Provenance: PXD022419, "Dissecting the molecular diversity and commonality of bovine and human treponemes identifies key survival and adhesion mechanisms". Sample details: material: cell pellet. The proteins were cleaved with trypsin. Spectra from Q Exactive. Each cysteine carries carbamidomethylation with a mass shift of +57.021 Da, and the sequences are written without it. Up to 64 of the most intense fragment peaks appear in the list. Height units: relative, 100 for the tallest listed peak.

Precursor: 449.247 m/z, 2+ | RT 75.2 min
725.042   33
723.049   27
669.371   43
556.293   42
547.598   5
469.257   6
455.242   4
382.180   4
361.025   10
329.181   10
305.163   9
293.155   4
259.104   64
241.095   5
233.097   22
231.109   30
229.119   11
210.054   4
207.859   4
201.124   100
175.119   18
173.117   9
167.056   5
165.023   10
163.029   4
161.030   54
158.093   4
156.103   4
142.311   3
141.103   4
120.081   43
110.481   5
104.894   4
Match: DLLSFFR (0.98)
Mods: none; Share of listed intensity explained: 46%; Bonds covered: 4 of 6; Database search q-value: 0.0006; From protein: Protein-(Glutamine-N5) methyltransferase, release factor-specific (prmC, A0A0B7GVP4); Position in protein: 181-187; Precursor neutral mass: 896.479 Da
Annotated peaks:
y1 +R	175.12
y3 +FF	469.26
y4 +S	556.29
y5 +L	669.37
b2 +DL	229.12
y1-17	158.09
y2-17	305.16
a2	201.12
int SFF	382.18
imm(F)	120.08